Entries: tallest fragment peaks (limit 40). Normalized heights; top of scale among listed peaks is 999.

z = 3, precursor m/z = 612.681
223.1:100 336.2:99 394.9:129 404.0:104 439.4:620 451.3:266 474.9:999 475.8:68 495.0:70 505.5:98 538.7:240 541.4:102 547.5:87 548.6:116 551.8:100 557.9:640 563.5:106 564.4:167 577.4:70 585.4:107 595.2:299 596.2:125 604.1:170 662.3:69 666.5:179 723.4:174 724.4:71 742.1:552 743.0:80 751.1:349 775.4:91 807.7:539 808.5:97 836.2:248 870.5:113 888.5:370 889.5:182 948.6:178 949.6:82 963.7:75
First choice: [+304.2071]-MIVTGAAPASPTVLGF [60%]; another sequence or form [40%]
Measured neutral mass: 1835.021 Da
Interpreted peaks:
223.1 → y2
336.2 → y3
888.5 → y9
404.0 → b5++
439.4 → b6++
948.6 → b7
474.9 → b7++
751.1 → b13++
807.7 → b14++
836.2 → b15++
742.1 → b13-H2O++
889.5 → y9 isotope
949.6 → b7 isotope

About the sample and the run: The sample was prepared from Homo sapiens. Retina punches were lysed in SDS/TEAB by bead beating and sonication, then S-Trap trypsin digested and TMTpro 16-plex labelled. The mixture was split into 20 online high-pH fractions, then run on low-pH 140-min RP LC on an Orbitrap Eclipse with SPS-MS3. Experimental condition: material: retina (macular punch inferior to fovea); mixed in multiplex: post-mortem interval 12 h and 18 h, 7 donors; fraction: high pH fraction 30% acetonitrile. Digestion: trypsin. Spectra were recorded on Orbitrap Eclipse using CID fragmentation. The fragment scans are low resolution (about ±0.5 m/z).